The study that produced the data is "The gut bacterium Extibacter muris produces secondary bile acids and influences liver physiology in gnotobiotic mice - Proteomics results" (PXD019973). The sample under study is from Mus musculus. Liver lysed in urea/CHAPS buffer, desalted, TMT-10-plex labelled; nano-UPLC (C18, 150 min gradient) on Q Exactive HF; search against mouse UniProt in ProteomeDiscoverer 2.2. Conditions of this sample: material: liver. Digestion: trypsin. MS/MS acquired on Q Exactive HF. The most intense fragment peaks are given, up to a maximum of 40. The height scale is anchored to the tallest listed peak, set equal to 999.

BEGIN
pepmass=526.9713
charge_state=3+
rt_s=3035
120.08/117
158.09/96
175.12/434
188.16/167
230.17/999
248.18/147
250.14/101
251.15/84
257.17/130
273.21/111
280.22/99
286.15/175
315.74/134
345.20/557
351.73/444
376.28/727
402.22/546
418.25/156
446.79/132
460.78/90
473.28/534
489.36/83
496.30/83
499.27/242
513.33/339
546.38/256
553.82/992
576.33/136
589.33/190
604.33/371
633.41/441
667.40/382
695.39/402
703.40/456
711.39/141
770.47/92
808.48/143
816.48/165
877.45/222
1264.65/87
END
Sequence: [TMT6plex]-K[TMT6plex]DAFADAVQR
Probability correct: 0.99
Elemental formula: C64[13C]8H117N17[15N]2O20 | Theoretical neutral mass: 1577.8931 Da | Intensity explained: 39% | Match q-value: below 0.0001 | Protein: Far upstream element-binding protein 2 (Khsrp, Q3U0V1) | Species: Mus musculus
Fragment annotation: 230.17 -> cleaved tag, 553.82 -> b(6)(2+), 473.28 -> y(4), 351.73 -> b(2)(2+), 175.12 -> y(1), 877.45 -> y(8), 589.33 -> b(7)(2+), 286.15 -> y(2)-NH3, 120.08 -> imm. F, 158.09 -> y(1)-NH3, 460.78 -> b(4)(2+), 496.30 -> b(5)(2+)